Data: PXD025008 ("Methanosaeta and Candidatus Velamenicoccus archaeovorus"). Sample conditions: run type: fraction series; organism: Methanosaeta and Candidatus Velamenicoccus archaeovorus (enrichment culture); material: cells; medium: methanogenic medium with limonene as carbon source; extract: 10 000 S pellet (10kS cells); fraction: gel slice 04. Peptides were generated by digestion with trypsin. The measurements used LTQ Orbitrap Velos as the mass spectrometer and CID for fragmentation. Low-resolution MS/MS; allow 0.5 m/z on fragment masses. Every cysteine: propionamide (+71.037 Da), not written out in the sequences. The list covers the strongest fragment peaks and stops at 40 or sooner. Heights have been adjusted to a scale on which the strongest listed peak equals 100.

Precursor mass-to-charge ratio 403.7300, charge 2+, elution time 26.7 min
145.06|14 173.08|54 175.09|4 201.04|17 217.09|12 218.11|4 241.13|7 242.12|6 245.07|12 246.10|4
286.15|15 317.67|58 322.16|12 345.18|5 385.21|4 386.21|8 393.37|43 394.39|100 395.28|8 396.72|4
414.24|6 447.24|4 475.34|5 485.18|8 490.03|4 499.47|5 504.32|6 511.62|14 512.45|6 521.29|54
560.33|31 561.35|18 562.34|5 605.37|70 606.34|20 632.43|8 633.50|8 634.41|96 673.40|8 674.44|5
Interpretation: TALQAFR - very high
Monoisotopic mass: 805.4446 Da
Precursor error: +1.0 ppm
Explained intensity: 63%
Bonds covered: 5 of 6
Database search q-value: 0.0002
Precursor neutral mass: 805.445 Da
Order not fixed by the main ion series: T1-A2
Explained peaks:
mz,ion
394.39,prec-18^2+
634.41,y5
317.67,y5^2+
521.29,y4
173.08,b2
393.37,y3
286.15,b3
145.06,a2
322.16,y2
632.43,b6
386.21,a4
485.18,b5
504.32,y4-17
414.24,b4
175.09,y1